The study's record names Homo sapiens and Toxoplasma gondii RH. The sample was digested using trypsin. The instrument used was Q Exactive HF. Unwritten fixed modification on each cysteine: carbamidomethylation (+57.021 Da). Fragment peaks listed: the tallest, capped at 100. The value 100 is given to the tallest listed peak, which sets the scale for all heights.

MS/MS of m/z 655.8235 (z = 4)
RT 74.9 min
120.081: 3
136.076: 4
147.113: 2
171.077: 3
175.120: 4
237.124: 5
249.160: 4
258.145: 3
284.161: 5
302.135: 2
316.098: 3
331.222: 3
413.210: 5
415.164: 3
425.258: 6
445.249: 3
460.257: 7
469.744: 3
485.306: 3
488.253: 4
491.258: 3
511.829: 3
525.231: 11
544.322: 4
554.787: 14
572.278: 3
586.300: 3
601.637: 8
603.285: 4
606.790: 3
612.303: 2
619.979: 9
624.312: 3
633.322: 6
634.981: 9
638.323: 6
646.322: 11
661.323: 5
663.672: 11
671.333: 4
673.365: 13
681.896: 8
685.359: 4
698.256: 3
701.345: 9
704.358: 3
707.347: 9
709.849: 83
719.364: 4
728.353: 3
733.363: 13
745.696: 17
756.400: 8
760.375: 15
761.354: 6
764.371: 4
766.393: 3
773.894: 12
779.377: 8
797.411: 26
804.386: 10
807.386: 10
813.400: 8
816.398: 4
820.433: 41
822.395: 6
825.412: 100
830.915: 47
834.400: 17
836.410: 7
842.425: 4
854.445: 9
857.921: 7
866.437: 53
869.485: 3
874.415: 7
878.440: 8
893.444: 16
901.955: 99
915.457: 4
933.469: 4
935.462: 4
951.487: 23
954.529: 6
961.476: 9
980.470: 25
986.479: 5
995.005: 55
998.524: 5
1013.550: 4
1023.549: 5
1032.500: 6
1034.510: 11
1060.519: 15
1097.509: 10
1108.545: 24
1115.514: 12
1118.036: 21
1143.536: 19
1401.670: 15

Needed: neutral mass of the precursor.
Subtract 1.00728 from the m/z and multiply the result by 4: 2619.265 Da.

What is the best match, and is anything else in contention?
GAASVDMSVAANKPGSVESELSSDRR (prob. 0.99)

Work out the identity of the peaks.
  175.12 y1
  331.22 y2
  661.32 y12(2+)
  709.85 y13(2+)
  773.89 y14(2+)
  830.92 y15(2+)
  866.44 y16(2+)
  901.96 y17(2+)
  601.64 y17(3+)
  951.49 y18(2+)
  995.01 y19(2+)
  663.67 y19(3+)
  1060.52 y20(2+)
  707.35 y20(3+)
  1118.04 y21(2+)
  745.70 y21(3+)
  836.41 b18(2+)
  603.29 y5-NH3
  1401.67 y13-NH3
  701.35 y13-NH3(2+)
  822.40 y15-NH3(2+)
  857.92 y16-NH3(2+)
  893.44 y17-NH3(2+)
  986.48 y19-NH3(2+)
  258.15 int ASV
  302.14 int SVD

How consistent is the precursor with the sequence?
Theory gives m/z 655.8212; the error is then +3.4 ppm.

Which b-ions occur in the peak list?
b18.

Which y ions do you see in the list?
y1, y2, y12, y13, y14, y15, y16, y17, y18, y19, y20 and y21.